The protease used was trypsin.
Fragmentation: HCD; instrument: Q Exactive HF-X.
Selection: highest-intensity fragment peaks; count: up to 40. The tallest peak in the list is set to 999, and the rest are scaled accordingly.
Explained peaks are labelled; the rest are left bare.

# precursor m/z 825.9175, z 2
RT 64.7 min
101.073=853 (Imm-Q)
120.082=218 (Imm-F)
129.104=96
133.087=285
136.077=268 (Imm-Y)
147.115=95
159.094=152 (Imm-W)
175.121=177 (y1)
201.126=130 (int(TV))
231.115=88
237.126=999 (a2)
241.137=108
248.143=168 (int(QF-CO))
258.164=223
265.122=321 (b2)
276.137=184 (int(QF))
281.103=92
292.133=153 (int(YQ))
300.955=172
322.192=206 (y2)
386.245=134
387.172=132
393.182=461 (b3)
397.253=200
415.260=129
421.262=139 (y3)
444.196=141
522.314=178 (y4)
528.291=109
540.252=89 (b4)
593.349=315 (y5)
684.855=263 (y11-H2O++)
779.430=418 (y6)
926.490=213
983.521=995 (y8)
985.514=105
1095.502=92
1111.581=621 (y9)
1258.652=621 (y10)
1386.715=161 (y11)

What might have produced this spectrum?
TYQFQGFWATVFR
How sure: almost certain
Other possibilities: none found

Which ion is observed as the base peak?
It is a2 at m/z 237.126: the first 2 residues (TY), charge 1+, minus CO.

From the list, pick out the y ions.
y1, y2, y3, y4, y5, y6, y8, y9, y10 and y11.

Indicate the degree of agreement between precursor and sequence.
The mass error is +12.9 ppm, as the calculated m/z is 825.9068.